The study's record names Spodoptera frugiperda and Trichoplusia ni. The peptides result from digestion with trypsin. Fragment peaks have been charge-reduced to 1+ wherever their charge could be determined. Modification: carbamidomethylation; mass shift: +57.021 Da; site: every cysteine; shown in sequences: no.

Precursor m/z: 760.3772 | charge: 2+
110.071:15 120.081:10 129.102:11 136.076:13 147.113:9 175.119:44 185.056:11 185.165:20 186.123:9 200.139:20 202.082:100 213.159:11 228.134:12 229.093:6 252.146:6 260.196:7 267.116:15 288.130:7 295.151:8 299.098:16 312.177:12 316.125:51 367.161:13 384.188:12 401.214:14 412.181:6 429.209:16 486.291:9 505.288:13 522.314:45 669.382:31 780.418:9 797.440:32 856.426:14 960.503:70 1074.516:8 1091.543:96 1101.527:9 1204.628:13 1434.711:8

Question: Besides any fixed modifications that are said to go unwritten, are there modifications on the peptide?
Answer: Negative.

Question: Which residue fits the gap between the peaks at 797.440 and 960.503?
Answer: The separation is 163.063, consistent with tyrosine (Y) at residue mass 163.063.

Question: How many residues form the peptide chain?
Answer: 12 residues in total.

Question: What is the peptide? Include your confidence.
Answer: SNNIMYQFPLHR - 99%

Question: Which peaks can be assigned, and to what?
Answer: y1+ 175.12; y2+ 312.18; y4+ 522.31; y5+ 669.38; y6+ 797.44; y7+ 960.50; y8+ 1091.54; y9+ 1204.63; b2+ 202.08; b3+ 316.13; b4+ 429.21; y2-NH3+ 295.15; y4-NH3+ 505.29; y6-NH3+ 780.42; y8-NH3+ 1074.52; b2-NH3+ 185.06; b3-NH3+ 299.10; b4-NH3+ 412.18; a3+ 288.13; a4+ 401.21; int NI-CO 200.14; int NI 228.13; int NN 229.09; immonium H 110.07; immonium F 120.08; immonium Y 136.08

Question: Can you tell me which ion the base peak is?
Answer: m/z: 202.082 | Ion: b2+ | Description: the first 2 residues (SN), charge 1+

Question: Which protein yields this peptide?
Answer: SFRICE_015572 (SFRICE_015572, A0A2H1W0A5, Spodoptera frugiperda), residues 227 to 238; it is shared, with other genes numbering 2.

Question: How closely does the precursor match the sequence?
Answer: We calculate m/z 760.3774, so the error is -0.2 ppm.